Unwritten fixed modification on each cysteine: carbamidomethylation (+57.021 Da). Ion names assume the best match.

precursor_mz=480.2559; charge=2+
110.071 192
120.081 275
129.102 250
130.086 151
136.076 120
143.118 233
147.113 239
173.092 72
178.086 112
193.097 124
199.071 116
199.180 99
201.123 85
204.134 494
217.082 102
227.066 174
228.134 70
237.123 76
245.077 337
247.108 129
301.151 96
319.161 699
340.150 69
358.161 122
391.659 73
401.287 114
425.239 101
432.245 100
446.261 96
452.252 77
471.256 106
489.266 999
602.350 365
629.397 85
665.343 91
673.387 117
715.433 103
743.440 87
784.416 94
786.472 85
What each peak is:
mz,ion
147.113,y1
204.134,y2
319.161,y3
432.245,y4
489.266,y5
602.350,y6
715.433,y7
245.077,b2
358.161,b3
129.102,y1-H2O
130.086,y1-NH3
301.151,y3-H2O
227.066,b2-H2O
340.150,b3-H2O
217.082,a2
Shortlist:
* EDLIGIN(deam)GK | confident, 99%
Modified residues: deamidation on N7; Molecular formula: C41H70N10O16; Error: +0.1 ppm; Matched intensity: 60%; Backbone bonds with an ion: 7 of 8; Stretches of unproven order: E1-D2

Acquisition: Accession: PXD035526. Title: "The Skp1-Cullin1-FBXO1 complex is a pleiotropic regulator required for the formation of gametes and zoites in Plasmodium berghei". The sample material stems from Plasmodium berghei anka. Conditions of this sample: strain: ANKA; extract: anti-HA co-immunoprecipitation.